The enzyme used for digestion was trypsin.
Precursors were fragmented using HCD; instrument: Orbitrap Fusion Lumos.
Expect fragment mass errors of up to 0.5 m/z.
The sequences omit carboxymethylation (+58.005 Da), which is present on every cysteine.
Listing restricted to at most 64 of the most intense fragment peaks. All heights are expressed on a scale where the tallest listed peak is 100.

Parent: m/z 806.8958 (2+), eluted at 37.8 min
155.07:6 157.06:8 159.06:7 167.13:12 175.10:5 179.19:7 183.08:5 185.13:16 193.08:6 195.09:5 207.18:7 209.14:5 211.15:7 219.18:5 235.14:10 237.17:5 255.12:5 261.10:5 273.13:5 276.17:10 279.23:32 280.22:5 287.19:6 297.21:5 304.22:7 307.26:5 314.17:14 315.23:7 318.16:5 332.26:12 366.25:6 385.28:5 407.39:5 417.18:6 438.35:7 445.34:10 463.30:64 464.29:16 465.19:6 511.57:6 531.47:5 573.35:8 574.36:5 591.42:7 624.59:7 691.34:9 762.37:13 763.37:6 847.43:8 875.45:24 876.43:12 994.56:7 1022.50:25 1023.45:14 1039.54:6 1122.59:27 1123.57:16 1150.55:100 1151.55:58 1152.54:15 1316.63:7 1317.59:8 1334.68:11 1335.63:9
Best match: FRCPEALFQPSFL
How sure: 50%
Other candidates: FRCPEAIFQPSFL (50%)
These differ only by I and L, which have the same mass.
Observed mass: 1611.777 Da
Ion assignments (first sequence): y2-H2O (261.10), a2 (276.17), y2 (279.23), b2-NH3 (287.19), b2 (304.22), y3 (366.25), y4-H2O (445.34), y4 (463.30), y4 M+1 (464.29), b3 (465.19), y5-H2O (573.35), y5 (591.42), b5 (691.34), b6 (762.37), b6 M+1 (763.37), a7 (847.43), b7 (875.45), b7 M+1 (876.43), a8 (994.56), b8 (1022.50), b8 M+1 (1023.45), a9 (1122.59), b9 (1150.55), b9 M+1 (1151.55), b11-H2O (1316.63), b11-NH3 (1317.59), b11 (1334.68), b11 M+1 (1335.63)